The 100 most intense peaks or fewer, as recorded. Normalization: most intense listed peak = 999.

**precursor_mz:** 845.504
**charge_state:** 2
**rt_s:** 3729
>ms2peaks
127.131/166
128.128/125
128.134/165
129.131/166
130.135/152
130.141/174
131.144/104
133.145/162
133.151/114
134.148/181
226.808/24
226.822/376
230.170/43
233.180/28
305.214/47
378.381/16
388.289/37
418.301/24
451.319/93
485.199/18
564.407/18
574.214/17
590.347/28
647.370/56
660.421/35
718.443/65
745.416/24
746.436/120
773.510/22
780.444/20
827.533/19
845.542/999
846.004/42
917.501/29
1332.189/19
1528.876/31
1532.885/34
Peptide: [TMTpro]-LEIIHAEEK[TMTpro] (0.99)
Elemental formula: C64[13C]14H130N14[15N]4O22
Source protein: YchJ-like middle NTF2-like domain-containing protein (Bd1316, Q6MNE2)
Position in protein: 76-84
Species: Bdellovibrio bacteriovorus
Peak annotations: 127.131 [reporter]; 128.128 [reporter]; 128.134 [reporter]; 129.131 [reporter]; 130.135 [reporter]; 130.141 [reporter]; 131.144 [reporter]; 133.145 [reporter]; 133.151 [reporter]; 134.148 [reporter]; 305.214 [tag ion]; 418.301 [b1]; 451.319 [y1]; 660.421 [b3]; 773.510 [b4]; 780.444 [y4]; 917.501 [y5]

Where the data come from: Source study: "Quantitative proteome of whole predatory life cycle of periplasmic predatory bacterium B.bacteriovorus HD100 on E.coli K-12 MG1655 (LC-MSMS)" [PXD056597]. Taxonomy: Bdellovibrio bacteriovorus HD100. Experimental condition: strain: HD100 and K-12 MG1655; material: cell pellet; genotype: wild type; medium: Ca/HEPES buffer. Proteolysis was carried out with trypsin. The spectra were recorded on Orbitrap Fusion Lumos.